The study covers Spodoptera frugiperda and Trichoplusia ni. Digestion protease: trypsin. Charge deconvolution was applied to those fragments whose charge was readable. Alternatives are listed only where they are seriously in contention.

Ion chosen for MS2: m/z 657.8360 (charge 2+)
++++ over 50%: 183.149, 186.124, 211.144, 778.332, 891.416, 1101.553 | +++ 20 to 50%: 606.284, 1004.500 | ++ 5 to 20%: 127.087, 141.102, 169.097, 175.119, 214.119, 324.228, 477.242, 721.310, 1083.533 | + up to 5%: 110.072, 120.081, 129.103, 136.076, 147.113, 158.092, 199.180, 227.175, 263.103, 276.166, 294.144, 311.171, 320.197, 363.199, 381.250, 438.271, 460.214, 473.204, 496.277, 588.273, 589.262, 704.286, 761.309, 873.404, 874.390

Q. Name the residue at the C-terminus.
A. Arginine, i.e. R.

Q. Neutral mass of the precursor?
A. It is 1313.657 Da, since (m/z − 1.00728) × 2 gives that value.

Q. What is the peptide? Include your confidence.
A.
  NVPLLGDENSTR, confident

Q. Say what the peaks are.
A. 175.119 = y1; 276.166 = y2; 363.199 = y3; 477.242 = y4; 606.284 = y5; 721.310 = y6; 778.332 = y7; 891.416 = y8; 1004.500 = y9; 1101.553 = y10; 214.119 = b2; 311.171 = b3; 158.092 = y1-NH3; 460.214 = y4-NH3; 588.273 = y5-H2O; 589.262 = y5-NH3; 704.286 = y6-NH3; 761.309 = y7-NH3; 873.404 = y8-H2O; 874.390 = y8-NH3; 1083.533 = y10-H2O; 294.144 = b3-NH3; 186.124 = a2; 183.149 = PL-CO internal; 199.180 = LL-CO internal; 211.144 = PL internal; 227.175 = LL internal; 324.228 = PLL internal; 381.250 = PLLG internal; 496.277 = PLLGD internal

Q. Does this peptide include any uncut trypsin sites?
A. Zero.

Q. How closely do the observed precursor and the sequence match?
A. The calculated m/z comes out at 657.8360, for an error of -0.1 ppm.